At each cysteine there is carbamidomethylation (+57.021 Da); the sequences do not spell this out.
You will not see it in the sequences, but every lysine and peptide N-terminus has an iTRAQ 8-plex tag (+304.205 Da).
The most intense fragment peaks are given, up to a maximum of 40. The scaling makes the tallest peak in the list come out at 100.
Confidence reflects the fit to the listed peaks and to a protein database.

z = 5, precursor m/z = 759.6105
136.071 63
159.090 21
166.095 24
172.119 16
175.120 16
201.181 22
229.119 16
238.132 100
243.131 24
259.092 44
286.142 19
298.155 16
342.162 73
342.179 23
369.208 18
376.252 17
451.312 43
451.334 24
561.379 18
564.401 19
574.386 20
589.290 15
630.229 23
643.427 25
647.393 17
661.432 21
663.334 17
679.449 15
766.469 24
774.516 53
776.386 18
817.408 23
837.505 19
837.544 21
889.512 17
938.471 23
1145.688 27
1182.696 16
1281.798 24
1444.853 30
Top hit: KGPFGSVYLDGIDLDIEGGSNLYWDDLAR - weak
Observed mass: 3793.016 Da
Fragment ions: 159.090 (imm W) | 175.120 (y1) | 286.142 (y5-H2O++) | 589.290 (y5) | 1182.696 (b6) | 1281.798 (b7) | 1444.853 (b8)

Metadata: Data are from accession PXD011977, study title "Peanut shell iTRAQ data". Species of origin: Arachis hypogaea. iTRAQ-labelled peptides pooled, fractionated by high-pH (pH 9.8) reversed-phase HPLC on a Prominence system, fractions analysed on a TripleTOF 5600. Experimental condition: run type: fraction series; material: shell; extract: high-pH reversed-phase peptide fraction; itraq channels: mixed treatment conditions. The digesting enzyme was trypsin. The mass spectrometer was TripleTOF 5600.